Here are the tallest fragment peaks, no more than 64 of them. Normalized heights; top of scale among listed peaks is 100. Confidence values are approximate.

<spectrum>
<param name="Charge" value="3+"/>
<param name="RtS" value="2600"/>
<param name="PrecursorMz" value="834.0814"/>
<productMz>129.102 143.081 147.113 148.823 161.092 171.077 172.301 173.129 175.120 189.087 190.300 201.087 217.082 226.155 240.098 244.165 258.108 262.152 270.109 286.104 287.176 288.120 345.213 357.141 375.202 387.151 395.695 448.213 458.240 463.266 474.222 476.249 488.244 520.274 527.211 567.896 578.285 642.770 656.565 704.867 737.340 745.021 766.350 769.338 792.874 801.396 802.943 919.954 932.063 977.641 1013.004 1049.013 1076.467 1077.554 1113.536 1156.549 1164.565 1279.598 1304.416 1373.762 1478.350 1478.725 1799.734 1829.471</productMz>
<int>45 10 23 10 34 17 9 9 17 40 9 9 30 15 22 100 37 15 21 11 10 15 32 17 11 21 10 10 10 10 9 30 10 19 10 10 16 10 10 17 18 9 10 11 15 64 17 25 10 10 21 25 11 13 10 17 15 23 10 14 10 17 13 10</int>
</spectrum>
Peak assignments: y_1 +K = 147.113, y_2 +P = 244.165, y_3 +T = 345.213, b_2 +TS = 189.087, y_1-H2O = 129.102, y_2-H2O = 226.155, b_2-H2O = 171.077, b_3-H2O = 258.108, b_4-H2O = 387.151, a_2 = 161.092, internal SEA-H2O = 270.109, internal SEA = 288.120
Ranking:
#1 TSSEASVSSSVAKN(+0.98)SSSSGTSLLTPK: 60%
Observed mass: 2499.222 Da

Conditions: The material is from Homo sapiens. Experimental condition: clinical group: histologically normal; time: adult; material: CD8+ T cells; extract: basic reversed-phase peptide fractionation; method: basic reversed-phase fractionation, LTQ Orbitrap Elite; fraction: 04. Digestion: trypsin. These are HCD spectra.